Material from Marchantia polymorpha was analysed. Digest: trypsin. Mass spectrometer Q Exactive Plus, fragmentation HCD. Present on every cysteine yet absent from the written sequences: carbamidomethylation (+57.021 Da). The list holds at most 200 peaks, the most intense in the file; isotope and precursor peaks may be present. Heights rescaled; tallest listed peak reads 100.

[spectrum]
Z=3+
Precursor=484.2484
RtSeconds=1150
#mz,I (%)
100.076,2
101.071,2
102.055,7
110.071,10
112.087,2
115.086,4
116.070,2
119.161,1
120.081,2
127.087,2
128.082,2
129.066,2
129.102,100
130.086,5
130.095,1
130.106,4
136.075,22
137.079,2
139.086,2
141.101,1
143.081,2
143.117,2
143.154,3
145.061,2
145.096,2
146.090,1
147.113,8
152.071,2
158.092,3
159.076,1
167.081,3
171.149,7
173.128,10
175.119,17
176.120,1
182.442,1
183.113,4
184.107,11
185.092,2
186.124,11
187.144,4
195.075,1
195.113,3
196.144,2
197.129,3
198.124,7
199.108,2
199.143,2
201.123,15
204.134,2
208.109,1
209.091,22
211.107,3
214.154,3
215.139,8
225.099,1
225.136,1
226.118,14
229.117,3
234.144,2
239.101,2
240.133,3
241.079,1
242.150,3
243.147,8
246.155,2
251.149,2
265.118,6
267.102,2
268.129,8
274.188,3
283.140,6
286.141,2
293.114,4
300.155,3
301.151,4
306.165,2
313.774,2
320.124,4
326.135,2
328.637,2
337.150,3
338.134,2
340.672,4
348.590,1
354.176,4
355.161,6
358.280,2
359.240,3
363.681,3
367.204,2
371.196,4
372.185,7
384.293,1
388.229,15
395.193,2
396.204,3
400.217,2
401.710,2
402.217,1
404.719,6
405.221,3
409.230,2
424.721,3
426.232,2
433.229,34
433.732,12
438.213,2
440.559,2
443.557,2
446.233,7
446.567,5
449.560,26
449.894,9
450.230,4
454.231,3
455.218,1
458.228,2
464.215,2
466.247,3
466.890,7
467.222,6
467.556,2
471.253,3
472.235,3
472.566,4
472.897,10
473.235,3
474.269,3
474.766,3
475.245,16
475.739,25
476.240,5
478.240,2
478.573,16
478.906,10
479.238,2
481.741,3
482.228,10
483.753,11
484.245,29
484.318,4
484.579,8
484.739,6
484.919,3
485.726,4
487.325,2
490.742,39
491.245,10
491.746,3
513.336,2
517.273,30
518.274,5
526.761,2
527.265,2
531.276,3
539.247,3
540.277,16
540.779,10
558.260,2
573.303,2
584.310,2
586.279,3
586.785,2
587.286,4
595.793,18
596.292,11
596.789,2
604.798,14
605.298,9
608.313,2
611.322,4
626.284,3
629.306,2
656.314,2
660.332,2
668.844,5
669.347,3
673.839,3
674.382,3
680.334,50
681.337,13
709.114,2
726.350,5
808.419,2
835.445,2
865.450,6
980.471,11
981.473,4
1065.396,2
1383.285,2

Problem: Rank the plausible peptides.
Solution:
1. NKEVN[Deamidated]GKYENVR 99%

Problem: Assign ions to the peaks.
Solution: 102.055 (imm E), 112.087 (imm R-NH3), 136.075 (imm Y), 137.079 (imm Y isotope), 158.092 (y1-NH3), 175.119 (y1), 176.120 (y1 isotope), 186.124 (internal-GK), 201.123 (internal-EV-CO), 211.107 (internal-EV-H2O), 225.136 (b2-H2O), 226.118 (b2-NH3), 229.117 (internal-EV), 243.147 (b2), 265.118 (internal-YE-CO), 274.188 (y2), 293.114 (internal-YE), 301.151 (internal-N[Deamidated]GK), 340.672 (y5 2+), 354.176 (b3-H2O), 355.161 (b3-NH3), 372.185 (b3), 388.229 (y3), 396.204 (y6-NH3 2+), 400.217 (internal-VN[Deamidated]GK), 404.719 (y6 2+), 405.221 (y6 2+ isotope), 424.721 (y7-NH3 2+), 433.229 (y7 2+), 433.732 (y7 2+ isotope), 446.233 (y11 3+), 446.567 (y11 3+ isotope), 454.231 (b4-NH3), 464.215 (internal-N[Deamidated]GKY), 471.253 (b4), 478.240 (p-H2O 3+), 478.573 (p-NH3 3+), 478.906 (p-NH3 3+ isotope), 479.238 (p-NH3 3+ 2nd isotope), 481.741 (y8-H2O 2+), 482.228 (y8-NH3 2+), 484.245 (p 3+), 484.579 (p 3+ isotope), 490.742 (y8 2+), 491.245 (y8 2+ isotope), 491.746 (y8 2+ 2nd isotope), 517.273 (y4), 518.274 (y4 isotope), 531.276 (y9-H2O 2+), 540.277 (y9 2+), 540.779 (y9 2+ isotope), 586.279 (b5), 595.793 (y10-H2O 2+), 596.292 (y10-H2O 2+ isotope), 596.789 (y10-H2O 2+ 2nd isotope), 604.798 (y10 2+), 605.298 (y10 2+ isotope), 626.284 (b6-NH3), 660.332 (y11-NH3 2+), 668.844 (y11 2+), 669.347 (y11 2+ isotope), 680.334 (y5), 681.337 (y5 isotope), 865.450 (y7), 980.471 (y8), 981.473 (y8 isotope)